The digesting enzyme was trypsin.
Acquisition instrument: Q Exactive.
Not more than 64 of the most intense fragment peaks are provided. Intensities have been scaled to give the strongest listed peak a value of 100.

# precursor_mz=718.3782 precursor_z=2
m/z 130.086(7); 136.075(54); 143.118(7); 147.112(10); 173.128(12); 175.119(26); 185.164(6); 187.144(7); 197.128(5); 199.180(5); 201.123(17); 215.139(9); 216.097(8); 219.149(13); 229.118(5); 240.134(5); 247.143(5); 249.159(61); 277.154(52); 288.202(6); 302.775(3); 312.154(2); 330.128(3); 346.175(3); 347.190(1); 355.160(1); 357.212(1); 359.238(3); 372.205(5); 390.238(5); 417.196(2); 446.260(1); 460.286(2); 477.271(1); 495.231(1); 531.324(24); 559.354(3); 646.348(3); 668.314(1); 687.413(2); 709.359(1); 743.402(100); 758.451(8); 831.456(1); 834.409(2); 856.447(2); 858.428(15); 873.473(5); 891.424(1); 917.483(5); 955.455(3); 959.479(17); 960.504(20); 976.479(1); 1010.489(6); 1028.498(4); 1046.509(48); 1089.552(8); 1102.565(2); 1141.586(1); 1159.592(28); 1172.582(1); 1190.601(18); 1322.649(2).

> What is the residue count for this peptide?
13 amino acid residues.

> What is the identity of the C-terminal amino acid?
Arginine (R).

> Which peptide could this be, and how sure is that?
{"LYLSTDPDASVVR": "99%"}

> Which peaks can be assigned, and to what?
136.075 imm Y, 173.128 internal LS-CO, 175.119 y1+, 201.123 internal LS, 249.159 a2+, 277.154 b2+, 357.212 internal ASVV, 372.205 y7++, 390.238 b3+, 417.196 internal LSTD, 460.286 y4+, 477.271 b4+, 531.324 y5+, 646.348 y6+, 743.402 y7+, 858.428 y8+, 959.479 y9+, 1028.498 y10-H2O+, 1046.509 y10+, 1141.586 y11-H2O+, 1159.592 y11+, 1322.649 y12+

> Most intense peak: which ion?
m/z 743.402 is assigned as y7+, that is, the last 7 residues (PDASVVR), charge 1+.